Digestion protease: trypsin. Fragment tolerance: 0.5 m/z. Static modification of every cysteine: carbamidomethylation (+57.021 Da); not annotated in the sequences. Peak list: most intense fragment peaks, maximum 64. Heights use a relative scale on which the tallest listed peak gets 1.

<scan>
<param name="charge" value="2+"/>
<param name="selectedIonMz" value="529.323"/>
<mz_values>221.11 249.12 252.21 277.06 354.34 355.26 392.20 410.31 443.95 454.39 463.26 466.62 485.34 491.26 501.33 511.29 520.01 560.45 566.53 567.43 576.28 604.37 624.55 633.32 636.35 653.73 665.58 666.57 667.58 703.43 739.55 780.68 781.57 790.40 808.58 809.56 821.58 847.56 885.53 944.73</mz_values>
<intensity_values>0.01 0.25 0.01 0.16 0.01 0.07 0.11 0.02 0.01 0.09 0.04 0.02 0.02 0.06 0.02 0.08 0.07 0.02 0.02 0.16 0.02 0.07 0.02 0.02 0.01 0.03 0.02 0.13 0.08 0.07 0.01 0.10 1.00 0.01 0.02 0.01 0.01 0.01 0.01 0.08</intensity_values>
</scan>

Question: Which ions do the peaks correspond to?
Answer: y_3 (355.26), y_4 (454.39), y_5 (567.43), y_6 (666.57), y_7 (781.57), y_8 (944.73), b_2 (277.06), b_3 (392.20), b_4 (491.26), b_5 (604.37), b_6 (703.43), a_2 (249.12), a_4 (463.26)

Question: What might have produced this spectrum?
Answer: LYDVIVSLK(+8)
Match confidence: high, 99%

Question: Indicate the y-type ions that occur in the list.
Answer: y3, y4, y5, y6, y7 and y8.